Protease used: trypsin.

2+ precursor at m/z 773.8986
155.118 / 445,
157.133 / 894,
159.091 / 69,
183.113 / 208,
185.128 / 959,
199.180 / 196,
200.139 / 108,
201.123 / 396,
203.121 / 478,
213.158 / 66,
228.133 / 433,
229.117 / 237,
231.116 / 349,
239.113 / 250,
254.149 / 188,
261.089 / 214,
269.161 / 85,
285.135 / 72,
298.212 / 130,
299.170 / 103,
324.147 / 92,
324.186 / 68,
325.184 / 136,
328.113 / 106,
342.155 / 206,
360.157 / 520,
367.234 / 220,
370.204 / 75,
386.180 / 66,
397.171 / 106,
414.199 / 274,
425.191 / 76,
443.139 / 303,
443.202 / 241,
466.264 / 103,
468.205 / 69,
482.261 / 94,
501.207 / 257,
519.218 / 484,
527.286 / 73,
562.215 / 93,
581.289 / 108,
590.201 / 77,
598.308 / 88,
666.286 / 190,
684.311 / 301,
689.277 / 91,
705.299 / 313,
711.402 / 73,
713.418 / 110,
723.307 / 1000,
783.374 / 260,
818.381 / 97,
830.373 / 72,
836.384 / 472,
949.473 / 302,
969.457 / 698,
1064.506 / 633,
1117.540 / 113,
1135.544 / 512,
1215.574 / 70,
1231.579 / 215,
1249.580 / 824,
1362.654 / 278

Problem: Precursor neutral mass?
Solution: (m/z − 1.00728) × 2 = 1545.783 Da.

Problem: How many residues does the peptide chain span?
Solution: Residues: 14.

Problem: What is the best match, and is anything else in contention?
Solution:
- ALLNADLIGFHTFD - high, 99%

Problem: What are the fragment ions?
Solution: a2+ at 157.13, b2+ at 185.13, int. LN-CO at 200.14, int. DL-CO at 201.12, int. LN at 228.13, int. DL at 229.12, int. HT at 239.11, int. FH at 285.14, b3+ at 298.21, int. LNA at 299.17, int. GFH at 342.16, int. FHT at 386.18, int. LNAD at 414.20, int. GFHT at 443.20, b5-NH3+ at 466.26, y4-H2O+ at 501.21, y4+ at 519.22, b6-NH3+ at 581.29, y5+ at 666.29, y6-H2O+ at 705.30, b7+ at 711.40, y6+ at 723.31, y7-H2O+ at 818.38, y7+ at 836.38, y8+ at 949.47, y9+ at 1064.51, y10+ at 1135.54, y11-H2O+ at 1231.58, y11+ at 1249.58, y12+ at 1362.65

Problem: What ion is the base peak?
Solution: The peak at m/z 723.307 is assigned to y6+, which represents the last 6 residues (GFHTFD), charge 1+.

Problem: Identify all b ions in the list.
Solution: b2, b3 and b7.

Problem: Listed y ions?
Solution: y4, y5, y6, y7, y8, y9, y10, y11 and y12.

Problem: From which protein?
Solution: Alpha,alpha-trehalose-phosphate synthase [UDP-forming] 5 (TPS5, O23617), residues 251 to 264.